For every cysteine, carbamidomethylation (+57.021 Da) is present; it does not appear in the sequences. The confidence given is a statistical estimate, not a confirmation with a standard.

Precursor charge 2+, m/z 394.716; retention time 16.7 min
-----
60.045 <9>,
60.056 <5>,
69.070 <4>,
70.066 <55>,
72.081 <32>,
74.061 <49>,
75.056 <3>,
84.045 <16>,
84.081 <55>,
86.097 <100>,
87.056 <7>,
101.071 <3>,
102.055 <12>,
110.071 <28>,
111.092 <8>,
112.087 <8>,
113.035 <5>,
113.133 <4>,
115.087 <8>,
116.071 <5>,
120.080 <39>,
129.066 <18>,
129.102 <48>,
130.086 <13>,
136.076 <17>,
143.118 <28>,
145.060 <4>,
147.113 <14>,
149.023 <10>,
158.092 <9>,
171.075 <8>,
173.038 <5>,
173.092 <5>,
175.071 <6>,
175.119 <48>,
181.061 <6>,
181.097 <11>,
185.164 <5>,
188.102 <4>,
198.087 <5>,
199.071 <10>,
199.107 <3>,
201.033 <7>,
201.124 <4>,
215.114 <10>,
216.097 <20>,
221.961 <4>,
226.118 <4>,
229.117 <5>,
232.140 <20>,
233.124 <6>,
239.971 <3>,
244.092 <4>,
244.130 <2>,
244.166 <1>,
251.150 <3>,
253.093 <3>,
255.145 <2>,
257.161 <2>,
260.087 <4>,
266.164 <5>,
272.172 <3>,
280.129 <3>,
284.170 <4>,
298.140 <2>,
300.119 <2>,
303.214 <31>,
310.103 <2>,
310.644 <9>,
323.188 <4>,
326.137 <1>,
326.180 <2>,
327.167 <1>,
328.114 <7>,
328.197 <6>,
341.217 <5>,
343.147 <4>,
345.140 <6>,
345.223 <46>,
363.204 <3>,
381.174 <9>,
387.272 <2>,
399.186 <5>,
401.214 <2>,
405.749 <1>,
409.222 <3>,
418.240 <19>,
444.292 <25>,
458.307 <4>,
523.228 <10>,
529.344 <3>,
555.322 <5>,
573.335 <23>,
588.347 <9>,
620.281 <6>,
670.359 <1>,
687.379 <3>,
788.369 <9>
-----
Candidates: {"TNEVIGR": "99%"}
Molecular formula: C32H57N11O12; Bond coverage: 6 of 6; Protein match: Putative endophilin B1 (A0A3Q0KS21); Protein positions: 19-25; Organism: Schistosoma mansoni; Observed mass: 787.417 Da; Order taken from the database: none
Peak assignments: 175.119 is y1 +R, 232.140 is y2 +G, 345.223 is y3 +I, 444.292 is y4 +V, 573.335 is y5 +E, 687.379 is y6 +N, 216.097 is b2 +TN, 345.140 is b3 +E, 158.092 is y1-NH3, 215.114 is y2-NH3, 328.197 is y3-NH3, 555.322 is y5-H2O, 198.087 is b2-H2O, 199.071 is b2-NH3, 328.114 is b3-NH3, 74.061 is a1, 188.102 is a2, 72.081 is immonium V, 84.045 is immonium E-H2O, 86.097 is immonium L/I, 87.056 is immonium N, 102.055 is immonium E, 112.087 is immonium R-NH3

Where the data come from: This one is from Schistosoma mansoni. Recorded for this sample: material: male posterior third (back end); time: adult, 45 days after mouse infection; sex: male. Enzyme used for proteolysis: trypsin.